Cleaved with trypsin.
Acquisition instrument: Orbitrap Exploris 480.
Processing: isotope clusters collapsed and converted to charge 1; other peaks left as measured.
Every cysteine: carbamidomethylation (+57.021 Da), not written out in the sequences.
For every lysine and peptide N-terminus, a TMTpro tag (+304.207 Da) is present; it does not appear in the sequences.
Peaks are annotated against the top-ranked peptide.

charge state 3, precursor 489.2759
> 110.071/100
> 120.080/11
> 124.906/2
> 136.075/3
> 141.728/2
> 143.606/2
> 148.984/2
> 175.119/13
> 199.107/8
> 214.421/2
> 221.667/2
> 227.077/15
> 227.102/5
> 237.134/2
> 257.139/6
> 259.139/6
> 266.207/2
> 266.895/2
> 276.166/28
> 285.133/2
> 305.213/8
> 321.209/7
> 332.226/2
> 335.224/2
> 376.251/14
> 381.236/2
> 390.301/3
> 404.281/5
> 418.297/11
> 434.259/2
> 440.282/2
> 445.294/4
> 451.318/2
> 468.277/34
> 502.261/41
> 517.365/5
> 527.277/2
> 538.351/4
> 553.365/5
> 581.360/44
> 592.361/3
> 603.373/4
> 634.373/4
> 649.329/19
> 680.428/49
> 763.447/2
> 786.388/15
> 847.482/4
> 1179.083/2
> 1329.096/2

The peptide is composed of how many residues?
Residues: 9.

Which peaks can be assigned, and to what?
175.119 [y1], 276.166 [y2], 502.261 [y4], 649.329 [y5], 786.388 [y6], 468.277 [b1], 581.360 [b2], 680.428 [b3], 259.139 [y2-NH3], 440.282 [a1], 553.365 [a2], 199.107 [int(PE-CO)], 227.102 [int(PE)], 237.134 [int(VH)], 257.139 [int(HF-CO)], 285.133 [int(HF)], 110.071 [imm(H)], 120.080 [imm(F)], 136.075 [imm(Y)], 305.213 [whole tag]

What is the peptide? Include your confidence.
YIVHFPETR (firm, 99%)

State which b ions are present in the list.
b1, b2 and b3.